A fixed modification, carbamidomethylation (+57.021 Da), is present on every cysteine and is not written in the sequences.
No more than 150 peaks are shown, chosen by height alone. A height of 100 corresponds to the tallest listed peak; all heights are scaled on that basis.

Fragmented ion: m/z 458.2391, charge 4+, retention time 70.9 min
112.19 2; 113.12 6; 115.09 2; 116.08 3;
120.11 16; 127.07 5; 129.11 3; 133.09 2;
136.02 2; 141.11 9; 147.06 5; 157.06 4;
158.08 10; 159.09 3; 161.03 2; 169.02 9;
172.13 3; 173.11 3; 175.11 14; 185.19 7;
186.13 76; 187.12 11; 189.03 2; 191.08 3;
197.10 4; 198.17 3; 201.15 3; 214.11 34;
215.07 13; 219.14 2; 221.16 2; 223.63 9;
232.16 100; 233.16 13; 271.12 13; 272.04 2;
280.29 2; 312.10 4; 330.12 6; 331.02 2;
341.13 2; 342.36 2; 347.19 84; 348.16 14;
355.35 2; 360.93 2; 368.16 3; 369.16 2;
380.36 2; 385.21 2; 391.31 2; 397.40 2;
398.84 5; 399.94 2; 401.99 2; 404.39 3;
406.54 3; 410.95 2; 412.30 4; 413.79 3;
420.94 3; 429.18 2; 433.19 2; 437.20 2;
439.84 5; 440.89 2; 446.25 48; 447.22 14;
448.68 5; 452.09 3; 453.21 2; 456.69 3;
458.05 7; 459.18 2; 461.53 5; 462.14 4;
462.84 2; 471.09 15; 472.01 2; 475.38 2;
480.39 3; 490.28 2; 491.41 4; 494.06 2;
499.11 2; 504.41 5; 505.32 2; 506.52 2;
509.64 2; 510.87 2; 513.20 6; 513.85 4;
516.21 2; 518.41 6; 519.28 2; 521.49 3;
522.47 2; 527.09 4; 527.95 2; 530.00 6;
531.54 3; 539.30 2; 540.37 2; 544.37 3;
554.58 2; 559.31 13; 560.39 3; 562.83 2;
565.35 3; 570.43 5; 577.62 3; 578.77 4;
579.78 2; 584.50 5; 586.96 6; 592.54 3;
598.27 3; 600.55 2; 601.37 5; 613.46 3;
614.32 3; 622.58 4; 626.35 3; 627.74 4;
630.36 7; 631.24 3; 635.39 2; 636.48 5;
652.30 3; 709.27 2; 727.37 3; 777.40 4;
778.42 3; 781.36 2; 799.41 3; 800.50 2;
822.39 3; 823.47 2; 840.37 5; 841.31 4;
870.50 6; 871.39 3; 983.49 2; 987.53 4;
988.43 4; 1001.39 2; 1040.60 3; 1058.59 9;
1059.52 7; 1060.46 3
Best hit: NVGMGKDHTLFALVDGR
Probability correct: 99%
Modified residues: none; Formula: C79H128N24O24S; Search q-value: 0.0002; Neutral mass: 1828.927 Da
Matched peaks: 232.16 -> y2, 347.19 -> y3, 186.13 -> a2, 446.25 -> y4, 214.11 -> b2, 120.11 -> F immonium, 471.09 -> b9^2+ or y13-H2O^3+, 175.11 -> y1, 447.22 -> y4 isotope, 559.31 -> y5, 271.12 -> b3, 158.08 -> y1-NH3, 223.63 -> y4^2+, 630.36 -> y6, 777.40 -> y7, 560.39 -> y5 isotope, 631.24 -> y6 isotope, 778.42 -> y7 isotope

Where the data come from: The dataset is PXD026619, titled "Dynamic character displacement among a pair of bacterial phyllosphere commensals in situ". The study's record names Rhizobium sp. Leaf68 and Sphingomonas sp. Leaf257. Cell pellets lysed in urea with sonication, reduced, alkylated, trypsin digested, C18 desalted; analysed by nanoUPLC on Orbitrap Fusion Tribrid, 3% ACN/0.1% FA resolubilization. The enzyme used for digestion was trypsin. Precursors were fragmented using HCD; instrument: Orbitrap Fusion. The fragment scans are low resolution (about ±0.5 m/z).